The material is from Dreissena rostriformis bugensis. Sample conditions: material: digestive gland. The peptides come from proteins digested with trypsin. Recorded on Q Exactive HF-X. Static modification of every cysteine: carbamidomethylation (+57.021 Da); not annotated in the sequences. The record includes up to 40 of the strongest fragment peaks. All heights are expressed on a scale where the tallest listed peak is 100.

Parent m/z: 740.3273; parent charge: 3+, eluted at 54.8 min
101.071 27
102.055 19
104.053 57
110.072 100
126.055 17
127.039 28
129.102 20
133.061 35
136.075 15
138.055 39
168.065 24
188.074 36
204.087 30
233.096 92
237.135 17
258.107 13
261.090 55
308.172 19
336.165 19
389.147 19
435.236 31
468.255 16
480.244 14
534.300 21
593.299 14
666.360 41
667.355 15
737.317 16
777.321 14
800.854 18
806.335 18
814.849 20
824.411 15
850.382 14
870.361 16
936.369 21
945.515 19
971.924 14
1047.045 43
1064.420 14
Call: MEQNYDREEEAGTPTHVVN
Probability correct: 0.85
Could also be: something else [0.15]
Calculated monoisotopic mass: 2217.9597 Da; Bond coverage: 6 of 18; Protein: Calponin-homology (CH) domain-containing protein (DPMN_010357, A0A9D4S1G5); Cleavage: one end was not made by the enzyme; Residues whose order the peaks leave open: M1-E2, N4-A11, G12-T13, P14-T15, H16-V18
Matched peaks:
101.071 27 Q immonium
102.055 19 E immonium
104.053 57 M immonium
110.072 100 H immonium
126.055 17 n/a
127.039 28 n/a
129.102 20 n/a
133.061 35 y1
136.075 15 Y immonium
138.055 39 n/a
168.065 24 n/a
188.074 36 n/a
204.087 30 n/a
233.096 92 a2
237.135 17 internal HV
258.107 13 internal EQ
261.090 55 b2
308.172 19 n/a
336.165 19 internal PTH
389.147 19 b3
435.236 31 internal PTHV
468.255 16 y4
480.244 14 n/a
534.300 21 internal PTHVV
593.299 14 n/a
666.360 41 y6
667.355 15 n/a
737.317 16 n/a
777.321 14 b13^2
800.854 18 n/a
806.335 18 n/a
814.849 20 n/a
824.411 15 y8
850.382 14 y15-NH3^2
870.361 16 n/a
936.369 21 b16-NH3^2
945.515 19 n/a
971.924 14 n/a
1047.045 43 n/a
1064.420 14 n/a